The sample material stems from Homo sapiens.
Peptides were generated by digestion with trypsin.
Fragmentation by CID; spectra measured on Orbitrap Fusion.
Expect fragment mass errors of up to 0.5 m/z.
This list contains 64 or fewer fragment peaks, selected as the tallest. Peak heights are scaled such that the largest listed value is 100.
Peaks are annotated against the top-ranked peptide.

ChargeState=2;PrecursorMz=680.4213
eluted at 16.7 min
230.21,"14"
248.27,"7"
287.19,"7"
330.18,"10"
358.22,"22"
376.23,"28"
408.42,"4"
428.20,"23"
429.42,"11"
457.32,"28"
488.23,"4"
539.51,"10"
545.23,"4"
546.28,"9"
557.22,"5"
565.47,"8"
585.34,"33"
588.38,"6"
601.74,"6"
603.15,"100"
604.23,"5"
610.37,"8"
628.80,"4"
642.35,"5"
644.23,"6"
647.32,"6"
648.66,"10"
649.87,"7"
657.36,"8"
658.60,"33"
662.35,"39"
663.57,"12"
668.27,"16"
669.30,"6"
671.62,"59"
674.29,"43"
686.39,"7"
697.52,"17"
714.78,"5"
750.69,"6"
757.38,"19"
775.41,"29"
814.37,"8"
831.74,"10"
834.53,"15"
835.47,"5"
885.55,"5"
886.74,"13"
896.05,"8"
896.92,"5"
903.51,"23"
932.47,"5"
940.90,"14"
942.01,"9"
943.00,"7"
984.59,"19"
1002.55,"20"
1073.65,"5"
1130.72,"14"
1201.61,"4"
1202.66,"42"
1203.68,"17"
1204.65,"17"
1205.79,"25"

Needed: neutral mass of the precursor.
Result 1358.828 Da; calc: (m/z − 1.00728) × 2.

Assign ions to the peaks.
376.23 → y1 +K(+229.16)
546.28 → y2 +K(+42.01)
674.29 → y4 +AG
775.41 → y5 +T
903.51 → y6 +Q
1002.55 → y7 +V
1073.65 → y8 +A
287.19 → b1 +(+229.16)-G
358.22 → b2 +A
457.32 → b3 +V
585.34 → b4 +Q
686.39 → b5 +T
757.38 → b6 +A
814.37 → b7 +G
657.36 → y4-NH3
885.55 → y6-H2O
668.27 → b5-H2O
330.18 → a2
984.59 → b8 or y7-H2O
671.62 → precursor-H2O 2+

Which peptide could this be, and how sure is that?
(+229.16)-GAVQTAGK(+42.01)K(+229.16)
Chance of being right: 99%

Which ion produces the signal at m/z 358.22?
m/z 358.22 is b2: the first 2 residues (GA), charge 1+.